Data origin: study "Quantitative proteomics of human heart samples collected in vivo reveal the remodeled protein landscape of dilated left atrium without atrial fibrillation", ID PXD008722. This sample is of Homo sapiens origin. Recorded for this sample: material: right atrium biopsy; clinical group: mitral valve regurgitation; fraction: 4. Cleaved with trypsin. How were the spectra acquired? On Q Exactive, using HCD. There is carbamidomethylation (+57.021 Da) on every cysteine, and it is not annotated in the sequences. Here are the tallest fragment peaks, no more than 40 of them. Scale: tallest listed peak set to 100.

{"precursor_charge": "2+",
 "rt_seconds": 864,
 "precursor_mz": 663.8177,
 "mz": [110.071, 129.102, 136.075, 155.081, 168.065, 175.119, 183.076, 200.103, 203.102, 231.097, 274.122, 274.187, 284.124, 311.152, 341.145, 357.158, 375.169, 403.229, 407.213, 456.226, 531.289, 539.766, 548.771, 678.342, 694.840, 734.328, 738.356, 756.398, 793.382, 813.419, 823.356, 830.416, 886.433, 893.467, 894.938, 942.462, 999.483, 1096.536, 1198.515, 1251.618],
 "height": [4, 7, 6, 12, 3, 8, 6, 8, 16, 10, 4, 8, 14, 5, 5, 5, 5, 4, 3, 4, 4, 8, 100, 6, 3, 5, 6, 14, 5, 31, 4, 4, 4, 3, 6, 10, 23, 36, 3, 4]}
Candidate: TEPGEGPQQEVR - 0.99
Modifications: none | Molecular formula: C54H87N17O22 | Theoretical neutral mass: 1325.6212 Da | Error: -0.2 ppm | Backbone bonds with an ion: 9 of 11 | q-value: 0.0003 | Species: Homo sapiens | Precursor neutral mass: 1325.621 Da | Residues whose order the peaks leave open: T1-E2, P7-Q8
Peaks accounted for: [(155.081, "internal-PG"), (175.119, "y1"), (203.102, "a2"), (231.097, "b2"), (274.187, "y2"), (284.124, "internal-EPG"), (341.145, "internal-PGEG"), (403.229, "y3"), (407.213, "y7(2+)"), (531.289, "y4"), (539.766, "y10-18(2+)"), (548.771, "y10(2+)"), (756.398, "y6"), (813.419, "y7"), (942.462, "y8"), (999.483, "y9"), (1096.536, "y10")]